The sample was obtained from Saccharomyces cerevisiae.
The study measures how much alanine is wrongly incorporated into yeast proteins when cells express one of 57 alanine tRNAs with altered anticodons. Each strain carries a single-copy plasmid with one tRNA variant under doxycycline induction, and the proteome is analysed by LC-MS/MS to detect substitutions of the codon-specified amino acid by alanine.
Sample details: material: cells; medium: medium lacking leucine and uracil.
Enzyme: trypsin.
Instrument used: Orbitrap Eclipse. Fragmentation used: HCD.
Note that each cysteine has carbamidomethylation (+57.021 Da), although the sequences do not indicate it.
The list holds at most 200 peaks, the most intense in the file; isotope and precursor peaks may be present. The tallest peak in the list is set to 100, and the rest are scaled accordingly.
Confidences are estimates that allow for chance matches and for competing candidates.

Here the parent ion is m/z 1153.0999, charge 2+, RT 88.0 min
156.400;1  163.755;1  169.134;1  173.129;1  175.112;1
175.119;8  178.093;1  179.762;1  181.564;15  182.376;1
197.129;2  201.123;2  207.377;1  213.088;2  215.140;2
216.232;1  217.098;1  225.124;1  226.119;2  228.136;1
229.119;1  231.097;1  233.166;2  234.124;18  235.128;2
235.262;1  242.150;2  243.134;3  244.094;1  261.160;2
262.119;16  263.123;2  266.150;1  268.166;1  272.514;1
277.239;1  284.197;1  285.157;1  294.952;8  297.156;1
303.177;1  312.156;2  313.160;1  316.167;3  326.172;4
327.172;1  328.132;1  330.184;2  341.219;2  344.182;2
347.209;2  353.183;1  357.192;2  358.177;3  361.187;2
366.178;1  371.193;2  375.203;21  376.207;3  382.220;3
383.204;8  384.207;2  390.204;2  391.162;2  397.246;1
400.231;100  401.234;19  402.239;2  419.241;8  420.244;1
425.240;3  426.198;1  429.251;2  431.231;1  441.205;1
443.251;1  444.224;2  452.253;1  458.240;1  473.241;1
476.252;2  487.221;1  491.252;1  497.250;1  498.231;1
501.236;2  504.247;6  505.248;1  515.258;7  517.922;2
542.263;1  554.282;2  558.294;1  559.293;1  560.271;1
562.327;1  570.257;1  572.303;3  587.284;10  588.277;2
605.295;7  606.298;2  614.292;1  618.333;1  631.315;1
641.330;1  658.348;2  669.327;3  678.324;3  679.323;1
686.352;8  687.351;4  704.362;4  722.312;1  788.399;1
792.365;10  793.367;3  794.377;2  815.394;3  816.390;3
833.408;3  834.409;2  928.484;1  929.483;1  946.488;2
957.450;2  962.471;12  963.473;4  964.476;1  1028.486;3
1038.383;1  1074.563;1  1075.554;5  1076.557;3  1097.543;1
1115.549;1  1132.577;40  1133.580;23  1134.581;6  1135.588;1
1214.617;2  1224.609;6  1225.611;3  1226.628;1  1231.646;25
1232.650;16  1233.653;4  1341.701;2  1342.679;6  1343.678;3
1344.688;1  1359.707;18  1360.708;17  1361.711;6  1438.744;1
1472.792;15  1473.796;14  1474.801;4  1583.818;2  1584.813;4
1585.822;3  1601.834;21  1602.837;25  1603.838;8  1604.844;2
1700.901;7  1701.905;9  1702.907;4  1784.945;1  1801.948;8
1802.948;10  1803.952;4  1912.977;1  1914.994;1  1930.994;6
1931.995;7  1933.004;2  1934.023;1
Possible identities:
* NFLETVELQVGLK[Acetyl]NYDPQR (prob. 99%)
Cleavages seen: 17 of 18
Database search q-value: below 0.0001
Peak assignments: int(TV-CO) (173.129); y1 (175.119); int(TV) (201.123); int(DP) (213.088); int(LE-CO) (215.140); int(LE-H2O) (225.124); int(PQ) (226.119); int(QV) (228.136); int(VE) (229.119); int(ET) (231.097); int(FL-CO) (233.166); a2 (234.124); a2 M+1 (235.128); int(LQ) (242.150); int(LE) (243.134); int(FL) (261.160); b2 (262.119); b2 M+1 (263.123); int(LK[Acetyl]) (284.197); int(K[Acetyl]N) (285.157); y2 (303.177); int(LET-H2O) (326.172); int(LET-H2O) M+1 (327.172); int(LQV) (341.219); int(LET) (344.182); a3 (347.209); int(ELQ-H2O) (353.183); b3-H2O (357.192); b3-NH3 (358.177); int(ELQ) (371.193); b3 (375.203); b3 M+1 (376.207); y3-H2O (382.220); y3-NH3 (383.204); y3-NH3 M+1 (384.207); int(FLE) (390.204); y3 (400.231); y3 M+1 (401.234); y3 M+2 (402.239); int(LETV) (443.251); a4 (476.252); b4-NH3 (487.221); int(FLET) (491.252); y4-H2O (497.250); y4-NH3 (498.231); b4 (504.247); b4 M+1 (505.248); y4 (515.258); b5-H2O (587.284); b5 (605.295); b5 M+1 (606.298); y5 (678.324); y5 M+1 (679.323); b6-H2O (686.352); b6-H2O M+1 (687.351); b6 (704.362); y6 (792.365); y6 M+1 (793.367); b7-H2O (815.394); b7 (833.408); b7 M+1 (834.409); b8-H2O (928.484); b8-H2O M+1 (929.483); b8 (946.488); y7 (962.471); y7 M+1 (963.473); y7 M+2 (964.476); y8 (1075.554); y8 M+1 (1076.557); y9-NH3 (1115.549); y9 (1132.577); y9 M+1 (1133.580); y9 M+2 (1134.581); y9 M+3 (1135.588); y10-NH3 (1214.617); y10 (1231.646); y10 M+1 (1232.650); y10 M+2 (1233.653); y11-H2O (1341.701); y11-NH3 (1342.679); y11-NH3 M+1 (1343.678); y11-NH3 M+2 (1344.688); y11 (1359.707); y11 M+1 (1360.708); y11 M+2 (1361.711); y12 (1472.792); y12 M+1 (1473.796); y12 M+2 (1474.801); y13-H2O (1583.818); y13-NH3 (1584.813); y13-NH3 M+1 (1585.822); y13 (1601.834); y13 M+1 (1602.837); y13 M+2 (1603.838); y13 M+3 (1604.844); y14 (1700.901); y14 M+1 (1701.905); y14 M+2 (1702.907); y15 (1801.948); y15 M+1 (1802.948); y15 M+2 (1803.952); y16-H2O (1912.977); y16 (1930.994); y16 M+1 (1931.995); y16 M+2 (1933.004); y16 M+3 (1934.023)